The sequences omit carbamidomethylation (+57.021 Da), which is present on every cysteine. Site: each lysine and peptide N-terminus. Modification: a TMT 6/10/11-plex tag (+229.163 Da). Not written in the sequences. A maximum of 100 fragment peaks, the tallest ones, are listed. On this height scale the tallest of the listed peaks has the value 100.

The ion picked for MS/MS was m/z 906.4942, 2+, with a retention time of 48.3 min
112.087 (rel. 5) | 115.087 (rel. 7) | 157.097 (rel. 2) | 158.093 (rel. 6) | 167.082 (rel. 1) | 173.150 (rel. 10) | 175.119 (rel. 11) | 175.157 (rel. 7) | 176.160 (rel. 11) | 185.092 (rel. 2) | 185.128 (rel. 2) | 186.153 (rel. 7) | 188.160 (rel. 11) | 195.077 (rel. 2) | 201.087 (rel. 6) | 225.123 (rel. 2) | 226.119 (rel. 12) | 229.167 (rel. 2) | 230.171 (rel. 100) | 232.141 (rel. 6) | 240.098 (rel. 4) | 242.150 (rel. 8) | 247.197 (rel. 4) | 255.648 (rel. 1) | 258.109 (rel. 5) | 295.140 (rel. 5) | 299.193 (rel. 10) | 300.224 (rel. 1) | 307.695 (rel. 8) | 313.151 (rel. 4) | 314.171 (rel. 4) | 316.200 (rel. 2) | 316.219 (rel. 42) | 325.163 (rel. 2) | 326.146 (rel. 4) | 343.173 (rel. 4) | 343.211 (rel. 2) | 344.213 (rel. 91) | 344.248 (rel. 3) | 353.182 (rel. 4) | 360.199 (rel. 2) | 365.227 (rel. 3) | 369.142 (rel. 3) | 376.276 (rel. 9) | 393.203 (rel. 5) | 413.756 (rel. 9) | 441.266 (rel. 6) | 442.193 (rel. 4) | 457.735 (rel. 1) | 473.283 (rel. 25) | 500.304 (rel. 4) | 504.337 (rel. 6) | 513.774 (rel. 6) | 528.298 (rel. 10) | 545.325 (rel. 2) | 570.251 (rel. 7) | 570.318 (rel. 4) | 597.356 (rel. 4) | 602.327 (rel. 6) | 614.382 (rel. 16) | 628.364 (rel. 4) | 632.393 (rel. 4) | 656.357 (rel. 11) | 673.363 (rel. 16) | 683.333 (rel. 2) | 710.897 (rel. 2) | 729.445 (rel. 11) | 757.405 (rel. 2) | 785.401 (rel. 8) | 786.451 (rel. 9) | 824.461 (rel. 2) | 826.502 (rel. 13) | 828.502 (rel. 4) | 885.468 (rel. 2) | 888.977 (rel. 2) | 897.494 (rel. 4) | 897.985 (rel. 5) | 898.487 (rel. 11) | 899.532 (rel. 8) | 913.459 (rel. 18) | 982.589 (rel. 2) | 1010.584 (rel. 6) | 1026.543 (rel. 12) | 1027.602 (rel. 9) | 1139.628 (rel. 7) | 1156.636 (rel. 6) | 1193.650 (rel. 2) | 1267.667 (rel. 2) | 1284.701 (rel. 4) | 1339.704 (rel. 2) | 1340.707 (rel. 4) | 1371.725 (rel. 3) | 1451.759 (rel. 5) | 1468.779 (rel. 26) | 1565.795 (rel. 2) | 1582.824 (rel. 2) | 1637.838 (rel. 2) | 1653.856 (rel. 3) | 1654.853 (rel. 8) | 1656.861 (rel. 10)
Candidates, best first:
1. NPSQEQLIAELQGR | high
Molecular formula: C74[13C]4H131N22[15N]O26
Monoisotopic mass: 1810.9740 Da
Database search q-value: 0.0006
From protein: Paxillin (Pxn, A0A1D5RMM8)
Position in protein: 589-602
Species: Mus musculus
Observed mass: 1810.974 Da
Residues the ladder does not order: none
Fragment assignments: y_1+ (175.12) | y_2+ (232.14) | y_3+ (360.20) | y_4+ (473.28) | y_5+ (602.33) | y_6+ (673.36) | y_7+ (786.45) | y_8+ (899.53) | y_10+ (1156.64) | y_11+ (1284.70) | y_12+ (1371.73) | y_13+ (1468.78) | b_1+ (344.21) | b_2+ (441.27) | b_3+ (528.30) | b_4+ (656.36) | b_5+ (785.40) | b_6+ (913.46) | b_7+ (1026.54) | b_8+ (1139.63) | b_10+ (1339.70) | y_1-NH3+ (158.09) | y_3-NH3+ (343.17) | y_11-NH3+ (1267.67) | y_13-NH3+ (1451.76) | a_1+ (316.22) | a_3+ (500.30) | a_4+ (628.36) | a_5+ (757.41) | a_6+ (885.47) | precursor-H2O++ (897.49) | precursor-NH3++ (897.99) | internal-PS-CO (157.10) | internal-PS-H2O (167.08) | internal-PS (185.09) | internal-IA (185.13) | internal-AE (201.09) | internal-QE-H2O (240.10) | internal-QL (242.15) | internal-QE (258.11) | internal-PSQ-H2O (295.14) | internal-PSQ (313.15) | internal-IAE (314.17) | internal-PSQE (442.19) | internal-PSQEQ (570.25) | internal-PSQEQL (683.33) | R-NH3 immonium (112.09) | intact tag (230.17) | precursor-NH3++ isotope (898.49)

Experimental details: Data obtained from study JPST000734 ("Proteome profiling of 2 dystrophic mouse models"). This sample is of Mus musculus origin. Digested with trypsin. Data were collected with HCD fragmentation on Q Exactive.